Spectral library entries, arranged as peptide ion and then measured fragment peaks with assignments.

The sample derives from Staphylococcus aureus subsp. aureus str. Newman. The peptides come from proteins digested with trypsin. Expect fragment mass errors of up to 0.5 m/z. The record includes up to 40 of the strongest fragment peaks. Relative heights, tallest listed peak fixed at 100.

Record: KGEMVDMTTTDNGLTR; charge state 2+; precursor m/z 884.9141
pk 560.37 100 "y5"
pk 1109.62 98 "y10"
pk 1224.73 85 "y11"
pk 978.62 72 "y9"
pk 1209.59 65 "b11"
pk 867.40 57
pk 1225.69 48 "y11 isotope"
pk 660.45 39 "b6"
pk 1110.75 38 "y10 isotope"
pk 876.36 33 "parent-H2O^2+"
pk 776.48 28 "y7"
pk 1323.78 27 "y12 or b12"
pk 545.28 25 "b5"
pk 1210.71 24 "b11 isotope"
pk 863.34 24
pk 1324.86 23
pk 877.51 22
pk 1641.02 20 "y15"
pk 561.38 18 "y5 isotope"
pk 713.50 18
pk 661.44 16 "b6 isotope"
pk 979.65 16 "y9 isotope"
pk 675.53 16 "y6"
pk 791.35 15 "b7"
pk 868.53 14
pk 446.30 11 "b4 or y4"
pk 848.17 10
pk 543.37 10 "y5-NH3"
pk 854.80 9
pk 1207.74 9 "y11-NH3"
pk 1454.78 9 "y13"
pk 993.48 8 "b9"
pk 864.35 8
pk 1641.85 8 "y15 isotope"
pk 1206.74 8 "y11-H2O"
pk 727.11 8
pk 811.82 8 "y15-H2O^2+"
pk 777.51 7 "y7 isotope"
pk 517.45 7 "a5"
pk 961.70 7 "y9-NH3"
Estimated confidence: very high, 99%

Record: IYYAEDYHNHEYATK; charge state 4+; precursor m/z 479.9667
pk 547.77 100 "y13^3+"
pk 602.16 27 "y14^3+"
pk 470.98 18
pk 739.54 13 "y12^2+"
pk 704.01 12 "y11^2+"
pk 249.14 9 "a2"
pk 462.22 9
pk 541.90 7
pk 388.33 6 "y9^3+"
pk 468.31 6
pk 277.17 6 "b2"
pk 605.49 4
pk 493.33 4
pk 596.33 4
pk 471.79 3
pk 463.24 3
pk 639.60 3 "y10^2+"
pk 581.76 2 "y9^2+"
pk 582.49 2
pk 613.75 2
pk 434.31 2
pk 533.04 2
pk 447.99 2
pk 235.14 2
pk 327.19 2
pk 821.07 2
pk 748.24 1
pk 698.41 1
pk 695.51 1
pk 755.21 1
pk 299.12 1
pk 731.39 1
pk 774.50 1
pk 386.07 1
pk 715.40 1
pk 682.43 1
Estimated confidence: very high, 99%